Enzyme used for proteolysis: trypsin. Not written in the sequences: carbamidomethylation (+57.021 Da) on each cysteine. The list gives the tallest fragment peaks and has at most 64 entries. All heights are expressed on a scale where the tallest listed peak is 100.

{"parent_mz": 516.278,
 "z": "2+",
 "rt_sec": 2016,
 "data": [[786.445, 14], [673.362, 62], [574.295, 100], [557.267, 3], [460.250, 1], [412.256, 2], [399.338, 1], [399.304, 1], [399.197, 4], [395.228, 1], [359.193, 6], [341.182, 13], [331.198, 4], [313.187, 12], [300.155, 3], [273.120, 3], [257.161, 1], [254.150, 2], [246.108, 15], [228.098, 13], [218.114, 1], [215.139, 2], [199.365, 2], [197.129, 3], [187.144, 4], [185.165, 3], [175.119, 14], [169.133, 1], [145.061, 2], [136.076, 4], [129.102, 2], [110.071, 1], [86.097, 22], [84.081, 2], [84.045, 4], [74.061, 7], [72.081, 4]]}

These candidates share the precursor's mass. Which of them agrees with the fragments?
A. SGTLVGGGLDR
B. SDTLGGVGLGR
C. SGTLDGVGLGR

Candidate A.

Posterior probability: 99%
Fragment annotation: V immonium at 72.081 | T immonium at 74.061 | L/I immonium at 86.097 | b2 at 145.061 | y1 at 175.119 | TL-CO internal at 187.144 | TL-H2O internal at 197.129 | TL internal at 215.139 | a3 at 218.114 | b3-H2O at 228.098 | b3 at 246.108 | y2-NH3 at 273.120 | a4 at 331.198 | b4-H2O at 341.182 | b4 at 359.193 | y4 at 460.250 | y6-NH3 at 557.267 | y6 at 574.295 | y7 at 673.362 | y8 at 786.445